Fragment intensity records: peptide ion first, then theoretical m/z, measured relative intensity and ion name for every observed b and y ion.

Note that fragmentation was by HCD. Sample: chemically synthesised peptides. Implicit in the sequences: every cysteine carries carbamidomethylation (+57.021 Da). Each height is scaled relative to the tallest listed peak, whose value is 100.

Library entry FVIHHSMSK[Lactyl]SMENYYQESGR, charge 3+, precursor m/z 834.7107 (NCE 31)
175.12 40 y1
232.14 7 y2
247.14 18 b2
319.17 31 y3
360.23 3 b3
361.19 6 b6++
448.22 36 y4
451.70 6 y7++
470.23 3 b8++
497.29 6 b4
570.29 26 b9++
576.27 54 y5
613.80 64 b10++
634.35 14 b5
638.77 6 y10++
679.32 23 b11++
721.38 7 b6
739.34 100 y6
743.84 11 b12++
800.87 22 b13++
852.42 21 b7
882.40 4 b14++
902.40 22 y7
939.45 6 b8
1016.44 31 y8
1071.95 4 y17++
1139.57 5 b9
1145.49 35 y9
1226.60 12 b10
1276.53 8 y10
1363.56 15 y11
1563.67 1 y12

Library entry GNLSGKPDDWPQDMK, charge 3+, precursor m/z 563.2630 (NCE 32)
147.11 64 y1
172.07 100 b2
261.12 15 y4++
278.15 39 y2
309.65 24 y5++
372.19 20 b4
393.18 14 y3
521.24 12 y4
566.24 17 y9++
584.28 6 b11++
618.29 76 y5
630.29 8 y10++
658.80 13 y11++
702.32 40 y12++
758.86 9 y13++
804.37 18 y6
884.41 4 b9
919.40 10 y7
1034.42 1 y8
1070.49 2 b10
1131.48 41 y9

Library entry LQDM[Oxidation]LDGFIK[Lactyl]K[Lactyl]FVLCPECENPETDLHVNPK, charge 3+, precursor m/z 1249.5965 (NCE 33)
147.11 77 y1
242.15 73 b2
244.17 98 y2
358.21 57 y3
504.21 53 b4
594.34 89 y5
707.42 79 y6
1049.50 100 b9
1249.61 66 b10
1263.63 87 y11

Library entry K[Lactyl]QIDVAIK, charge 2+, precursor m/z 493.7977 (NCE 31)
147.11 99 y1
260.20 23 y2
273.17 1 y5++
329.18 81 b2
331.23 25 y3
364.20 2 b6++
420.74 2 b7++
430.30 46 y4
442.27 17 b3
545.33 44 y5
557.29 18 b4
658.41 100 y6
727.40 13 b6
786.47 25 y7
840.48 3 b7

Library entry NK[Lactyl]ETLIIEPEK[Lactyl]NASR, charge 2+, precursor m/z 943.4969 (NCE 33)
175.12 9 y1
262.15 4 y2
315.17 58 b2
333.19 3 y3
444.21 28 b3
447.23 5 y4
545.26 19 b4
558.29 1 y9++
647.35 9 y5
658.34 11 b5
771.42 6 b6
776.39 5 y6
777.41 2 b12++
873.44 87 y7
884.51 2 b7
1002.49 59 y8
1115.57 100 y9
1228.65 69 y10
1341.74 27 y11
1442.78 34 y12
1553.81 4 b12
1571.83 27 y13

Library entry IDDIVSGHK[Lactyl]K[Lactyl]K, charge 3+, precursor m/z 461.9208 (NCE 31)
147.11 29 y1
174.12 1 y2++
229.12 74 b2
342.71 7 y4++
344.15 62 b3
347.23 12 y2
371.22 6 y5++
414.73 41 y6++
419.21 4 b8++
457.23 2 b4
464.27 61 y7++
519.27 1 b9++
520.81 28 y8++
547.34 15 y3
578.32 57 y9++
619.32 1 b10++
635.84 100 y10++
684.40 12 y4
700.35 2 b7
741.43 25 y5
828.46 92 y6
927.53 48 y7
1040.61 1 y8

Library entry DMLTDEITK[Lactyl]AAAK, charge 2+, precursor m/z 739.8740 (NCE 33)
147.11 17 y1
218.15 15 y2
247.07 100 b2
289.19 21 y3
360.16 14 b3
360.22 32 y4
461.21 12 b4
560.34 16 y5
661.39 60 y6
774.47 34 y7
903.51 28 y8
1018.54 57 y9
1119.59 95 y10
1190.56 36 b10
1232.67 18 y11

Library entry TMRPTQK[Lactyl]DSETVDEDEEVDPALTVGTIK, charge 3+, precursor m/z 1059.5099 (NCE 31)
147.11 21 y1
260.20 1 y2
294.15 4 b5++
361.24 5 y3
389.20 36 b3
418.27 40 y4
450.28 17 y9++
515.75 2 b8++
517.33 16 y5
618.38 27 y6
674.31 8 b11++
715.36 29 b6
723.85 6 b12++
731.47 19 y7
781.36 2 b13++
802.50 8 y8
899.56 71 y9
903.40 3 b15++
915.45 6 y17++
915.47 6 b7
1014.58 100 y10
1030.50 17 b8
1030.50 17 y19++
1032.44 10 b17++
1113.65 53 y11
1117.53 3 b9
1139.49 5 b19++
1242.69 24 y12
1246.57 33 b10
1347.62 4 b11
1371.74 2 y13
1446.69 29 b12
1486.76 5 y14
1515.71 9 b27++
1690.76 8 b14
1730.83 10 y16
1805.79 1 b15

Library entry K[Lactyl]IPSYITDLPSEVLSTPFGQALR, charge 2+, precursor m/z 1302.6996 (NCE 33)
175.12 10 y1
314.21 14 b2
411.26 3 b3
544.32 4 y5
661.36 5 b5
788.44 31 y7
889.49 9 y8
976.52 14 y9
990.51 4 b8
1089.61 17 y10
1188.67 9 y11
1317.72 4 y12
1404.75 7 y13
1501.80 100 y14
1614.89 17 y15
1729.91 7 y16
1830.96 16 y17
1944.04 5 y18

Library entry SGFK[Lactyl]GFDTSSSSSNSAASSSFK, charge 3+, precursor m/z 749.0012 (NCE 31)
145.06 4 b2
147.11 32 y1
292.13 12 b3
294.18 11 y2
381.21 26 y3
406.18 7 b7++
456.71 16 b8++
468.25 34 y4
492.25 99 b4
500.22 3 b9++
549.27 40 b5
555.28 79 y5
587.26 32 b11++
623.78 16 y13++
626.31 88 y6
696.34 36 b6
697.35 100 y7
717.82 9 y15++
784.38 59 y8
811.36 41 b7
848.87 4 y17++
877.38 2 y18++
898.43 87 y9
912.41 41 b8
977.44 2 y19++
985.46 68 y10
999.44 6 b9
1072.49 47 y11
1079.48 1 y21++
1086.47 2 b10
1159.52 40 y12
1246.55 7 y13
1260.54 2 b12
1333.59 3 y14
1461.61 2 b14
1549.66 1 y16

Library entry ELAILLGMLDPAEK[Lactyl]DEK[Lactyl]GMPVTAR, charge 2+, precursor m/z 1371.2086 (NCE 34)
175.12 16 y1
243.13 28 b2
246.16 6 y2
314.17 46 b3
347.20 14 y3
427.26 53 b4
540.34 26 b5
543.32 56 y5
710.44 8 b7
731.39 28 y7
931.50 19 y8
1060.55 35 y9
1175.57 12 y10
1375.69 14 y11
1504.73 8 y12
1672.82 100 y14
1787.85 22 y15

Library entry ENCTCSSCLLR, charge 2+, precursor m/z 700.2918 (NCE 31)
175.12 100 y1
244.09 43 b2
288.20 29 y2
401.29 12 y3
404.12 20 b3
448.21 10 y7++
505.17 4 b4
561.32 29 y4
578.75 7 y9++
648.35 48 y5
665.20 1 b5
735.38 90 y6
752.23 1 b6
895.41 95 y7
996.46 69 y8
1156.49 28 y9
1270.53 3 y10

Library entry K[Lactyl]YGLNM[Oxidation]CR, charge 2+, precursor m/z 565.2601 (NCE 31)
175.12 51 y1
364.19 44 b2
383.67 3 y6++
421.21 100 b3
482.18 1 y3
534.29 18 b4
648.34 9 b5
766.33 37 y6
929.40 4 y7